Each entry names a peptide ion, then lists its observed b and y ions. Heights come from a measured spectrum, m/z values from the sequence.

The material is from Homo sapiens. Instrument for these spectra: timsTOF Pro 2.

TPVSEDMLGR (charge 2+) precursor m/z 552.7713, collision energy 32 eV
298.176 21 b3
345.224 31 y3
385.208 28 b4
476.265 36 y4
514.251 21 b5
591.292 28 y5
629.278 21 b6
720.334 42 y6
807.367 100 y7
873.402 21 b8
906.435 100 y8
1003.488 12 y9

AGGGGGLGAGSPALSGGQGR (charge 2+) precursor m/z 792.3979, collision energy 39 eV
357.152 52 b6
417.220 31 y4
470.236 31 b7
474.242 100 y5
527.257 16 b8
561.274 48 y6
598.294 23 b9
655.316 27 b10
674.358 38 y7
742.348 29 b11
745.395 58 y8
842.448 41 y9
910.438 28 b13
986.501 78 y11
1023.522 13 b14
1057.538 29 y12
1114.560 39 y13
1227.644 14 y14
1284.666 7 y15
1352.655 22 b18

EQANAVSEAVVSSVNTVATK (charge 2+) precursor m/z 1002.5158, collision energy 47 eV
319.198 76 y3
329.146 54 b3
443.188 44 b4
514.226 40 b5
519.314 62 y5
613.294 33 b6
633.357 48 y6
700.326 58 b7
732.425 41 y7
819.457 34 y8
829.369 26 b8
900.406 37 b9
906.489 40 y9
999.474 29 b10
1005.557 44 y10
1098.543 31 b11
1104.626 90 y11
1175.663 100 y12
1185.575 50 b12
1304.706 37 y13
1391.738 45 y14
1490.806 55 y15
1685.834 37 b17

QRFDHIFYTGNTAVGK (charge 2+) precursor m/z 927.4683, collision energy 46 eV
547.262 100 b4
684.321 27 b5
797.405 53 b6
910.463 75 y9
944.474 52 b7
1057.531 65 y10
1307.674 35 y12
1379.649 41 b11

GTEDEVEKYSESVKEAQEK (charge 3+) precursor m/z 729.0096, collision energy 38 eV
288.119 61 b3
403.146 21 b4
459.748 71 y8 2+
475.251 39 y4
532.189 26 b5
567.786 75 y10 2+
569.749 47 b10 2+
604.294 38 y5
631.257 28 b6
649.317 100 y11 2+
677.786 23 b12 2+
713.365 34 y12 2+
732.389 46 y6
760.300 19 b7
777.886 69 y13 2+
827.420 46 y14 2+
831.457 28 y7
888.395 21 b8
891.941 30 y15 2+
918.489 26 y8
949.455 60 y16 2+
1013.976 63 y17 2+
1019.958 51 b18 2+
1134.564 43 y10
1138.490 45 b10
1297.627 27 y11
1354.564 30 b12
1453.633 5 b13

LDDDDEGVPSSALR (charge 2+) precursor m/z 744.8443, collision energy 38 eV
359.240 27 y3
446.272 11 y4
459.172 18 b4
533.304 11 y5
574.199 15 b5
630.357 100 y6
703.242 12 b6
729.425 26 y7
760.263 8 b7
786.447 27 y8
859.332 21 b8
915.489 9 y9
1030.516 9 y10
1145.543 11 y11
1201.485 16 b12
1260.570 16 y12
1314.570 7 b13
1375.597 9 y13

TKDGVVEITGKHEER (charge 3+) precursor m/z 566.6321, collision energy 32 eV
230.150 28 b2
304.162 36 y2
345.177 27 b3
433.204 23 y3
485.259 37 y8 2+
501.267 28 b5
549.781 40 y9 2+
570.263 92 y4
599.315 57 y10 2+
600.335 14 b6
648.849 58 y11 2+
677.360 100 y12 2+
698.358 46 y5
729.378 41 b7
734.873 40 y13 2+
755.379 56 y6
762.389 31 b14 2+
798.921 30 y14 2+
842.462 28 b8
856.427 62 y7
969.511 28 y8
1000.531 10 b10
1098.554 11 y9
1197.622 17 y10

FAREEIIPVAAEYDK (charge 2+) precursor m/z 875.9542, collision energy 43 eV
425.203 42 y3
554.246 31 y4
625.283 55 y5
633.299 100 b5
746.383 6 b6
795.388 35 y7
859.467 52 b7
892.441 47 y8
956.520 31 b8
1005.525 29 y9
1055.588 42 b9
1126.625 27 b10
1197.663 19 b11
1326.705 36 b12

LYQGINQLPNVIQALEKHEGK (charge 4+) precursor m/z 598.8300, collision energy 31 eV
405.213 45 b3
462.235 7 b4
575.319 36 b5
598.331 28 y5
626.356 77 y11 2+
683.378 42 y12 2+
689.362 46 b6
731.904 100 y13 2+
817.420 28 b7
840.457 53 y7
911.495 15 y8
930.504 7 b8
1039.553 48 y9
1152.637 36 y10
1251.706 38 y11

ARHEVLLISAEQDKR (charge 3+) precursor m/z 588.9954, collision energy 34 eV
303.214 26 y2
338.175 33 y5 2+
353.703 75 b6 2+
373.693 52 y6 2+
410.245 27 b7 2+
417.209 30 y7 2+
418.241 24 y3
466.787 30 b8 2+
473.751 30 y8 2+
494.247 71 b4
510.303 24 b9 2+
546.299 43 y4
586.835 39 y10 2+
593.315 46 b5
610.343 29 b11 2+
636.370 38 y11 2+
675.342 35 y5
706.399 85 b6
731.886 28 b13 2+
746.379 38 y6
819.484 47 b7
833.411 100 y7
932.568 16 b8
946.495 47 y8
1019.600 33 b9
1059.579 9 y9
1219.679 10 b11

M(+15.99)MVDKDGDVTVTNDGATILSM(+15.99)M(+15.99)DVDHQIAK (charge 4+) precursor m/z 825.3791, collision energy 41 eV
378.152 23 b3
554.736 73 b10 2+
596.352 59 y5
604.270 57 b11 2+
621.273 9 b5
653.792 88 y11 2+
654.794 65 b12 2+
710.334 61 y12 2+
711.378 53 y6
736.300 9 b6
766.876 66 y13 2+
797.840 80 b15 2+
810.447 87 y7
817.400 73 y14 2+
852.918 75 y15 2+
881.429 63 y16 2+
908.349 44 b8
925.474 70 y8
938.943 72 y17 2+
995.964 69 y18 2+
996.966 82 b19 2+
1007.417 10 b9
1040.482 59 b20 2+
1046.488 100 y19 2+
1096.022 60 y20 2+
1108.465 36 b10
1146.546 80 y21 2+
1207.533 33 b11
1219.545 27 y10
1306.577 22 y11
1308.581 54 b12
1339.618 49 y25 2+
1420.608 46 b26 2+

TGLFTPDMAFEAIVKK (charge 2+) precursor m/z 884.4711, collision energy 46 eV
272.160 20 b3
374.276 21 y3
520.277 44 b5
687.440 43 y6
834.508 44 y7
905.545 28 y8
1036.586 46 y9
1151.613 61 y10
1210.545 39 b11
1248.666 100 y11
1349.713 37 y12
1496.782 15 y13
1609.866 40 y14

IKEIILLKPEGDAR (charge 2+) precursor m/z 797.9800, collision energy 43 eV
246.156 66 y2
371.229 97 b3
418.204 23 y4
484.313 66 b4
597.397 52 b5
644.300 72 y6
710.481 84 b6
772.395 52 y7
823.565 70 b7
885.479 100 y8
998.563 45 y9
1111.647 70 y10
1224.731 71 y11
1349.804 21 b12
1420.841 47 b13